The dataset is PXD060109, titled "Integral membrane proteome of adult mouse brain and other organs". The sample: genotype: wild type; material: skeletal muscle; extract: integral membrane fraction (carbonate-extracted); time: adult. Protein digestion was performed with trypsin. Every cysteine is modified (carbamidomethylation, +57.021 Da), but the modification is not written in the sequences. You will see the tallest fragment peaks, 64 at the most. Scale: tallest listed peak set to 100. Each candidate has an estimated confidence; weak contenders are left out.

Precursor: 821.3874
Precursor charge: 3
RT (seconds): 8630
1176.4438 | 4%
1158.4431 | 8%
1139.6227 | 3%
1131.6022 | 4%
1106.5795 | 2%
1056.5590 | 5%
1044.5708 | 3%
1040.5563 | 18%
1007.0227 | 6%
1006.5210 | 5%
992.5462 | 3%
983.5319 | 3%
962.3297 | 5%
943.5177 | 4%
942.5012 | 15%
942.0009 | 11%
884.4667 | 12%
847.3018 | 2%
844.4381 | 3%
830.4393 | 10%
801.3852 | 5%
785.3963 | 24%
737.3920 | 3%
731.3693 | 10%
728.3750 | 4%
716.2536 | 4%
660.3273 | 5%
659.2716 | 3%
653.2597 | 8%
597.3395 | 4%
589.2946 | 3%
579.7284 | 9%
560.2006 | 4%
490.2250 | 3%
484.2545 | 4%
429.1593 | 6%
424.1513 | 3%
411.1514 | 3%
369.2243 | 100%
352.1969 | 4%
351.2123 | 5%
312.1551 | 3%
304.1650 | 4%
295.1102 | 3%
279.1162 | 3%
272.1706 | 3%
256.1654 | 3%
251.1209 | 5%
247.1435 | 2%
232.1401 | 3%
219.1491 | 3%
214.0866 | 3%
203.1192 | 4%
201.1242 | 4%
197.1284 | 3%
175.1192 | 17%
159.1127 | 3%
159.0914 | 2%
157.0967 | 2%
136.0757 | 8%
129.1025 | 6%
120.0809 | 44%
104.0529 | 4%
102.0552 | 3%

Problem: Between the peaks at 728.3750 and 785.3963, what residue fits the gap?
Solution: It works out to 57.0213, which fits glycine (G) (residue mass 57.0215).

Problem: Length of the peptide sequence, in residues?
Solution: It has 21 residues.

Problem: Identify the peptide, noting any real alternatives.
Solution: FM(ox)EYEMDLTFVGVVGMLDPPR (95%)

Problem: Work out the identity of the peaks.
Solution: Imm-E = 102.0552; Imm-M = 104.0529; Imm-F = 120.0809; internal VG-CO = 129.1025; Imm-Y = 136.0757; internal VG = 157.0967; y1 = 175.1192; internal FV-CO = 219.1491; internal FV = 247.1435; internal VGV = 256.1654; y2 = 272.1706; b2 = 295.1102; internal FVG = 304.1650; y3-H2O = 351.2123; y3-NH3 = 352.1969; y3 = 369.2243; b3 = 424.1513; y4 = 484.2545; y5 = 597.3395; b5 = 716.2536; y6 = 728.3750; y7 = 785.3963; b6 = 847.3018; y8 = 884.4667; b7 = 962.3297; y9 = 983.5319; y10 = 1040.5563; y11 = 1139.6227; b9-H2O = 1158.4431; b9 = 1176.4438

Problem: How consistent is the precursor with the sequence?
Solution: The error is +1.5 ppm, given a calculated m/z of 821.3862.